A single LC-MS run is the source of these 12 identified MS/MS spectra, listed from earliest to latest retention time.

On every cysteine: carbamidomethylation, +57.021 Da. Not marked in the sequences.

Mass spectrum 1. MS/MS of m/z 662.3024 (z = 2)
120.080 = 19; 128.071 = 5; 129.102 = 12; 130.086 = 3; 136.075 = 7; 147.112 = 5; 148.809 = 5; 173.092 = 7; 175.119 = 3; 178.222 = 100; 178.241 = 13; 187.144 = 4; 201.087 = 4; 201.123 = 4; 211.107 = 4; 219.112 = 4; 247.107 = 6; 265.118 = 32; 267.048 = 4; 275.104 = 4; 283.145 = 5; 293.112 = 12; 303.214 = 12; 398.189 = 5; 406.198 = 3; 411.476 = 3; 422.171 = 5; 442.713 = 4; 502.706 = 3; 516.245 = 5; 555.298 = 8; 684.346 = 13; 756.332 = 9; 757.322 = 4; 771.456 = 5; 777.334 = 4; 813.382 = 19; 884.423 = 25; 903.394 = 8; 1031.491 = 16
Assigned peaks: 147.112 is y1 +K, 303.214 is y2 +R, 555.298 is y4 +HD, 684.346 is y5 +E, 813.382 is y6 +E, 884.423 is y7 +A, 442.713 is y7++, 1031.491 is y8 +F, 516.245 is y8++, 293.112 is b2 +EY, 129.102 is y1-H2O, 130.086 is y1-NH3, 398.189 is y6-H2O++, 275.104 is b2-H2O, 422.171 is b3-H2O, 265.118 is a2, 173.092 is int AE-CO, 201.087 is int AE, 219.112 is int FA, 120.080 is Imm-F, 136.075 is Imm-Y
Best hit: EYFAEEHDRK
Probability correct: 99%
Neutral mass: 1322.590 Da

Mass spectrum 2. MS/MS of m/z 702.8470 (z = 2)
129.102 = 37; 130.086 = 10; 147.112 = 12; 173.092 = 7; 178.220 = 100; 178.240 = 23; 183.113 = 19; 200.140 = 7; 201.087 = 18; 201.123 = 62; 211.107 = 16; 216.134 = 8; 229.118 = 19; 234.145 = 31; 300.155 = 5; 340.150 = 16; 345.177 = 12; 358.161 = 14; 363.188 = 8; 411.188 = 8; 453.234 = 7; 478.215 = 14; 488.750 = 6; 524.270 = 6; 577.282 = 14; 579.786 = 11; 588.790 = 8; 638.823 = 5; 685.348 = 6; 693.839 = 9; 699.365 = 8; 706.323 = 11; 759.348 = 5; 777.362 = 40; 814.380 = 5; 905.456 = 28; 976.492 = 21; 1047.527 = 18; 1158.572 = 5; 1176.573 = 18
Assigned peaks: 147.112 is y1 +K, 234.145 is y2 +S, 363.188 is y3 +E, 478.215 is y4 +D, 577.282 is y5 +V, 706.323 is y6 +E, 777.362 is y7 +A, 905.456 is y8 +K, 453.234 is y8++, 976.492 is y9 +A, 488.750 is y9++, 1047.527 is y10 +A, 524.270 is y10++, 1176.573 is y11 +E, 588.790 is y11++, 229.118 is b2 +EV, 358.161 is b3 +E, 699.365 is b7, 129.102 is y1-H2O, 130.086 is y1-NH3, 216.134 is y2-H2O, 345.177 is y3-H2O, 759.348 is y7-H2O, 1158.572 is y11-H2O, 579.786 is y11-H2O++, 211.107 is b2-H2O, 340.150 is b3-H2O, 411.188 is b4-H2O, 201.123 is a2, 693.839 is precursor-H2O++, 173.092 is int EA-CO, 200.140 is int AK, 201.087 is int EA, 300.155 is int VEA
Best hit: EVEAAKAEVDESK
Probability correct: 99%
Neutral mass: 1403.679 Da

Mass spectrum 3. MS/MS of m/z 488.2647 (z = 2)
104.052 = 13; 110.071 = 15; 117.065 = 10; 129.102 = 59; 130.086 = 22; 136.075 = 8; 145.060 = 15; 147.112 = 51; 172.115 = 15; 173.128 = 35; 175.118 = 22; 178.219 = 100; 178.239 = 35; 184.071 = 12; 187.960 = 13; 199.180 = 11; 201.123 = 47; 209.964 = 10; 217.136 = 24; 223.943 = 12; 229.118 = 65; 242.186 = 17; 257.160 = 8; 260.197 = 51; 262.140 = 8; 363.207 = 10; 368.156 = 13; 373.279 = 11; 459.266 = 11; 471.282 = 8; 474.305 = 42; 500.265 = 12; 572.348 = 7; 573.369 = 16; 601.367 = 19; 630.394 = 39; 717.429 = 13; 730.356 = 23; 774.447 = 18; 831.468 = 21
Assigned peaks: 175.118 is y1 +R, 474.305 is y4 +TVV, 573.369 is y5 +V, 630.394 is y6 +G, 717.429 is y7 +S, 774.447 is y8 +G, 831.468 is y9 +G, 145.060 is b2 +GS, 257.160 is y2-NH3, 184.071 is b3-H2O, 117.065 is a2
Best hit: GSGGSGVTVVR
Probability correct: 99%
Neutral mass: 974.515 Da

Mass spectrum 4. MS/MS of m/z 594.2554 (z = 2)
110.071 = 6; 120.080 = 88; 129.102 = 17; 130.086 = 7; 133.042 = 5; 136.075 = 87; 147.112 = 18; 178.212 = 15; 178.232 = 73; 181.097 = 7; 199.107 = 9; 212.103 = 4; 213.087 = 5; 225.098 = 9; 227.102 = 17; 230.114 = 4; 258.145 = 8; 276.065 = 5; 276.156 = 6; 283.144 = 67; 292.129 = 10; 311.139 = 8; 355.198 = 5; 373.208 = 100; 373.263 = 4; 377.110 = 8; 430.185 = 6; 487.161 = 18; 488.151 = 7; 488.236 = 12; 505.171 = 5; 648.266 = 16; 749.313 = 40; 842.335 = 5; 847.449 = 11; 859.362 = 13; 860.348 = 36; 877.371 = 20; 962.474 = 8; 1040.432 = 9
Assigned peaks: 147.112 is y1 +K, 276.156 is y2 +E, 373.208 is y3 +P, 488.236 is y4 +D, 648.266 is y5 +C, 749.313 is y6 +T, 877.371 is y7 +Q, 1040.432 is y8 +Y, 311.139 is b2 +FY, 129.102 is y1-H2O, 130.086 is y1-NH3, 258.145 is y2-H2O, 355.198 is y3-H2O, 859.362 is y7-H2O, 860.348 is y7-NH3, 430.185 is y7-H2O++, 283.144 is a2, 199.107 is int PE-CO, 212.103 is int QT-H2O, 213.087 is int DP, 227.102 is int PE, 230.114 is int QT, 276.065 is int CD, 292.129 is int YQ, 377.110 is int TCD, 505.171 is int QTCD, 120.080 is Imm-F, 133.042 is Imm-C(cam), 136.075 is Imm-Y
Best hit: FYQTCDPEK
Probability correct: 99%
Neutral mass: 1186.496 Da

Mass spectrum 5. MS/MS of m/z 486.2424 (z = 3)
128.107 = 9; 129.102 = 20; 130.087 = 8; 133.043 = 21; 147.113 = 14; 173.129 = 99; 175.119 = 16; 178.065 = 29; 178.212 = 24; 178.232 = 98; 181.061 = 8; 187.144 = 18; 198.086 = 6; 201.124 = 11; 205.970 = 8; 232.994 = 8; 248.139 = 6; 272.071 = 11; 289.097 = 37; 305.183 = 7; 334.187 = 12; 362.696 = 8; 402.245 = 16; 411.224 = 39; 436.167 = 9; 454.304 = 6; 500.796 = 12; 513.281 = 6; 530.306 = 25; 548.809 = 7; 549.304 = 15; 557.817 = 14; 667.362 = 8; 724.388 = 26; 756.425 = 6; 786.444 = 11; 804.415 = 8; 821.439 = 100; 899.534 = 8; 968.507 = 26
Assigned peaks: 175.119 is y1 +R, 402.245 is y4 +GAV, 530.306 is y5 +Q, 667.362 is y6 +H, 334.187 is y6++, 724.388 is y7 +G, 362.696 is y7++, 821.439 is y8 +P, 411.224 is y8++, 968.507 is y9 +F, 201.124 is b2 +TV, 513.281 is y5-NH3, 804.415 is y8-NH3, 173.129 is a2, 289.097 is int CQ, 436.167 is int CQF, 133.043 is Imm-C(cam)
Best hit: TVCQFPGHQGAVR
Probability correct: 99%
Neutral mass: 1455.705 Da

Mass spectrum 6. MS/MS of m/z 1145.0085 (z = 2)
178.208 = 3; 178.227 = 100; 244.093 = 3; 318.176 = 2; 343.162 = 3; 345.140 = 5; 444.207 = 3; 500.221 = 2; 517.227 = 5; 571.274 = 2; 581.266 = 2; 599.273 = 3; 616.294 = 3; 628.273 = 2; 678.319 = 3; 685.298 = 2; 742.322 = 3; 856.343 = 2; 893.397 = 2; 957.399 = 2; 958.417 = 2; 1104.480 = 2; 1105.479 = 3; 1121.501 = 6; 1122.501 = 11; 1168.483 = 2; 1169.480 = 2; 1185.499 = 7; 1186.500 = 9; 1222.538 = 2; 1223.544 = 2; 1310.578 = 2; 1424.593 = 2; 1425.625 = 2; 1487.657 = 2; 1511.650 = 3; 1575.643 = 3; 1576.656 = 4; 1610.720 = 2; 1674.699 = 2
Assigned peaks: 318.176 is y3 +NGK, 628.273 is y5 +YM[Oxidation], 685.298 is y6 +G, 742.322 is y7 +G, 957.399 is y9 +TN, 1185.499 is y11 +PM, 517.227 is b5, 616.294 is b6 +V, 678.319 is y7-CH4SO, 1121.501 is y11-CH4SO, 1168.483 is y11-NH3, 599.273 is b6-NH3, 1169.480 is y11-NH3 iso1, 1186.500 is y11 iso1
Best hit: ATTNEVVSNSTPMTNGGYM[Oxidation]NGK
Probability correct: 90%
Neutral mass: 2288.002 Da

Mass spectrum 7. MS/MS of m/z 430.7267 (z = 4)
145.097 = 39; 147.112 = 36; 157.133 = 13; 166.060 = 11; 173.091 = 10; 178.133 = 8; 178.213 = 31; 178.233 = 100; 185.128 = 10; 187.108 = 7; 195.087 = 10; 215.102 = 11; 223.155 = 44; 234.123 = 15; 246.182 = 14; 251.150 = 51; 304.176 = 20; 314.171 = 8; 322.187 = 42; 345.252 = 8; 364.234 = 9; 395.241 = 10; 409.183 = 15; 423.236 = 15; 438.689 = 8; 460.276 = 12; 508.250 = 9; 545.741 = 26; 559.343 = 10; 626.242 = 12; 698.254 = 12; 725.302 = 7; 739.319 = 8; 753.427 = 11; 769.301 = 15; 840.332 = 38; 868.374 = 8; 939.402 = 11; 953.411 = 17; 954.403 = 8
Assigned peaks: 147.112 is y1 +K, 246.182 is y2 +V, 345.252 is y3 +V, 460.276 is y4 +D, 559.343 is y5 +V, 753.427 is y7 +GH, 173.091 is b2 +TA, 423.236 is b4 +LH, 304.176 is b6++ +IA, 145.097 is a2, 395.241 is a4, 314.171 is int VDV, 322.187 is int ALH, 364.234 is int LHI, 409.183 is int GHVD
Best hit: TALHIAACEGHVDVVK
Probability correct: 99%
Neutral mass: 1718.878 Da

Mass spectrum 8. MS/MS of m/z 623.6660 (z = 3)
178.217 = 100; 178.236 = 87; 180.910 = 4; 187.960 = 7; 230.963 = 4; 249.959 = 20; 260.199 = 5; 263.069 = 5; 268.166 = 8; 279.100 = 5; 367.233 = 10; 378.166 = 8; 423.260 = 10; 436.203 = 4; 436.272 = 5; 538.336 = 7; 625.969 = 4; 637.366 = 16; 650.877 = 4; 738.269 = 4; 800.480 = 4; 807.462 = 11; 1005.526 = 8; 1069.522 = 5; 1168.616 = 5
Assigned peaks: 260.199 is y2 +IK, 423.260 is y3 +Y, 637.366 is y5 +VD, 807.462 is y7 +GI, 1069.522 is y9 +DM[Oxidation], 538.336 is b6, 800.480 is b8 +VY, 1005.526 is y9-CH4SO
Best hit: AAKPGLVYDM[Oxidation]GIVDYIK
Probability correct: 90%
Neutral mass: 1867.976 Da

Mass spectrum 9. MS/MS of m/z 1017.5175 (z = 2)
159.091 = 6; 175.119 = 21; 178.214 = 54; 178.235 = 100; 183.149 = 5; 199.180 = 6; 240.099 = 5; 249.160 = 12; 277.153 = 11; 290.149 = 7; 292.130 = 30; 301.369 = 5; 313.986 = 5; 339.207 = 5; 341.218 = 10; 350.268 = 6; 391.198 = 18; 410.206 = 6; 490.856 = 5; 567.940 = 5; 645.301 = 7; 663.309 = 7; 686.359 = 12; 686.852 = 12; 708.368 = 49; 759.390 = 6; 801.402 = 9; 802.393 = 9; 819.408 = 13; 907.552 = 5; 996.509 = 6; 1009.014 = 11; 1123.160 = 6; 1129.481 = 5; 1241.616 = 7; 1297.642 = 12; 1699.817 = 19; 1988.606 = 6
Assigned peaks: 175.119 is y1 +R, 290.149 is y2 +D, 663.309 is y5 +PFE, 819.408 is y6 +R, 708.368 is y12++, 292.130 is b2 +YQ, 391.198 is b3 +V, 645.301 is y5-H2O, 801.402 is y6-H2O, 1297.642 is y11-NH3, 1009.014 is precursor-NH3++, 341.218 is int QVI
Best hit: YQVIDTPGILDRPFEDR
Probability correct: 90%
Neutral mass: 2033.020 Da

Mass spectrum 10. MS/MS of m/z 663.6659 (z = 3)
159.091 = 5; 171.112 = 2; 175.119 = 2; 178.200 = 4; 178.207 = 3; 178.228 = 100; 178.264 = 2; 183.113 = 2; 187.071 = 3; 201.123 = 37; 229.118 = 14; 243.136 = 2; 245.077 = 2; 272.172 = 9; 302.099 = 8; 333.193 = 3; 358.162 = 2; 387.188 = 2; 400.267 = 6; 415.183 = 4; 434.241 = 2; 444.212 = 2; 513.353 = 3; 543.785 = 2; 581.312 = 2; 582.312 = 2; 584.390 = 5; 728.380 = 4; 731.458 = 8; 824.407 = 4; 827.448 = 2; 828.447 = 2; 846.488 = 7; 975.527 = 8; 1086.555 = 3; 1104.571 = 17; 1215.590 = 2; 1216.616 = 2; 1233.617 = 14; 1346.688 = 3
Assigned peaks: 175.119 is y1 +R, 272.172 is y2 +P, 400.267 is y3 +K, 513.353 is y4 +L, 584.390 is y5 +A, 731.458 is y6 +F, 846.488 is y7 +D, 975.527 is y8 +E, 1104.571 is y9 +E, 1233.617 is y10 +E, 1346.688 is y11 +L, 824.407 is y14++ +GED, 229.118 is b2 +DL, 1086.555 is y9-H2O, 543.785 is y9-H2O++, 1215.590 is y10-H2O, 201.123 is a2, 171.112 is int LG, 187.071 is int GE, 243.136 is int LE, 245.077 is int ED, 302.099 is int GED, 358.162 is int EDL, 415.183 is int LGED
Best hit: DLLGEDLEEEDFALKPR
Probability correct: 99%
Neutral mass: 1987.976 Da
Looks chimeric with: GKEEAWTDDQVFFTWK, charge 3, m/z 662.98; its peaks: 333.193 is y2, 434.241 is y3, 444.212 is b4, 581.312 is y4, 728.380 is y5, 827.448 is y6

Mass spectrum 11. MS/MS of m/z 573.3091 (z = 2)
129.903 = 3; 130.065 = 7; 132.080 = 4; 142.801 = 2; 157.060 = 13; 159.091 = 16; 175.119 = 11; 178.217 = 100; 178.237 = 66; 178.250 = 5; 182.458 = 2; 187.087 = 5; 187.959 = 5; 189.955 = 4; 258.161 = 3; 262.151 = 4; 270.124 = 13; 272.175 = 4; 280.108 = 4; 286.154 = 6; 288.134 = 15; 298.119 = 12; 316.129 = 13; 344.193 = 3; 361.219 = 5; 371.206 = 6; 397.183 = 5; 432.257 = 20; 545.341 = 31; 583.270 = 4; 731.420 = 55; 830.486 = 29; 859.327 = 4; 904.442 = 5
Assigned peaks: 175.119 is y1 +R, 262.151 is y2 +S, 361.219 is y3 +V, 432.257 is y4 +A, 545.341 is y5 +L, 731.420 is y6 +W, 830.486 is y7 +V, 316.129 is b2 +EW, 344.193 is y3-NH3, 298.119 is b2-H2O, 397.183 is b3-H2O, 583.270 is b4-H2O, 288.134 is a2, 258.161 is int WV-CO, 286.154 is int WV, 371.206 is int WLA, 159.091 is Imm-W
Best hit: EWVWLAVSR
Probability correct: 99%
Neutral mass: 1144.604 Da

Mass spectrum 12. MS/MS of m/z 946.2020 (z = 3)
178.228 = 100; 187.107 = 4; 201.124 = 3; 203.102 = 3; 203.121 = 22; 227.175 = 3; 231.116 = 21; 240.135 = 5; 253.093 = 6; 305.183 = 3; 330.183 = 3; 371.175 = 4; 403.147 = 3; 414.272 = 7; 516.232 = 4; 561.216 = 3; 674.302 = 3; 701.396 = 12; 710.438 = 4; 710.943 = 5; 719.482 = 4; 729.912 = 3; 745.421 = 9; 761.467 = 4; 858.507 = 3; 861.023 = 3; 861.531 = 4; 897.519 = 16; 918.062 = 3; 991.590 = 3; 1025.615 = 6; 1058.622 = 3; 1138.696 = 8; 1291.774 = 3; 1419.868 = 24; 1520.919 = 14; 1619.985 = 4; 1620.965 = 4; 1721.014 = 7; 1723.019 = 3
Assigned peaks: 305.183 is y3 +TGK, 701.396 is y6 +PLW, 897.519 is y8 +PV, 1025.615 is y9 +K, 1138.696 is y10 +L, 1419.868 is y13 +PAI, 710.438 is y13++, 1520.919 is y14 +T, 1619.985 is y15 +V, 861.023 is y16++ +T, 231.116 is b2 +VM, 330.183 is b3 +V, 187.107 is y2-NH3, 203.121 is a2, 201.124 is int TV, 227.175 is int LL, 403.147 is int SDAE, 710.943 is y13++ iso1, 861.531 is y16++ iso1
Best hit: VMVSASDAELLTVTPAILKPVPLWTGK
Probability correct: 90%
Neutral mass: 2835.584 Da

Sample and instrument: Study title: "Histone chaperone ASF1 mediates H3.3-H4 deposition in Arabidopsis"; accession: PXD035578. Sampled organism(s): Arabidopsis thaliana. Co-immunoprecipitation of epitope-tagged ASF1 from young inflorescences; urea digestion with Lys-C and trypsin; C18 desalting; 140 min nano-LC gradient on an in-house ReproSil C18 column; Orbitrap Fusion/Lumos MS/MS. Sample details: strain: Col-0; method: IP-MS, 140 min gradient, Orbitrap. Peptides were generated by digestion with trypsin. The data were collected using HCD fragmentation.